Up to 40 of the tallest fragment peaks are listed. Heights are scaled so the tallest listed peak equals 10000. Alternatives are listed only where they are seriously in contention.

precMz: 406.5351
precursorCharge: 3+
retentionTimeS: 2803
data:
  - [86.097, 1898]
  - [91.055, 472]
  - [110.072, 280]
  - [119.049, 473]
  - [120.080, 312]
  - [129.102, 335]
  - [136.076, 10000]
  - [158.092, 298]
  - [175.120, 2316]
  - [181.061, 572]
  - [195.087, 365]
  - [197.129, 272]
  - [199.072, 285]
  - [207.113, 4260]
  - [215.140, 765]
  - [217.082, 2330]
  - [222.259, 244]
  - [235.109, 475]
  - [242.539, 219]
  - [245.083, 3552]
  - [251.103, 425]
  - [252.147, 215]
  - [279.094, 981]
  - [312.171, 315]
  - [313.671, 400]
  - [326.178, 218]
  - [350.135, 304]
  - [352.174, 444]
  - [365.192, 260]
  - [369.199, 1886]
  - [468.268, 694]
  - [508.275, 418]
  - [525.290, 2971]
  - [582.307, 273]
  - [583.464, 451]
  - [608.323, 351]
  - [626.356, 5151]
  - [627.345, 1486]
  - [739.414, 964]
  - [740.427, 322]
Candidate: AYDEITGVGHR
ID confidence: near certain, 99%
Other possibilities: none
Modified residues: none; Monoisotopic mass: 1216.5836 Da; Precursor mass error: -0.1 ppm; Intensity explained: 60%; Cleavages seen: 8 of 10; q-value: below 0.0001; From protein: Acetate kinase (ackA, Q04IC8); Species: Streptococcus pneumoniae; Observed mass: 1216.583 Da; Residues whose order the peaks leave open: A1-Y2, G9-H10
Peak assignments:
* 175.120 = y1
* 369.199 = y3
* 468.268 = y4
* 525.290 = y5
* 313.671 = y6 2+
* 739.414 = y7
* 235.109 = b2
* 350.135 = b3
* 158.092 = y1-NH3
* 352.174 = y3-NH3
* 608.323 = y6-H2O
* 207.113 = a2
* 195.087 = int GH
* 197.129 = int IT-H2O
* 215.140 = int IT
* 86.097 = immonium L/I
* 110.072 = immonium H
* 136.076 = immonium Y

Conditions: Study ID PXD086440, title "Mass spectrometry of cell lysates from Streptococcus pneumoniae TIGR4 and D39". Species listed for the study: Streptococcus pneumoniae TIGR4 and Streptococcus pneumoniae D39. Cell lysates of Streptococcus pneumoniae strains TIGR4, a TIGR4 prp deletion mutant and D39 were fractionated by size-exclusion chromatography to identify an unknown protease. Protein bands from SDS-PAGE of the collected fractions were excised and identified by LC-MS/MS. Protein digestion was performed with trypsin. Acquired on Q Exactive HF.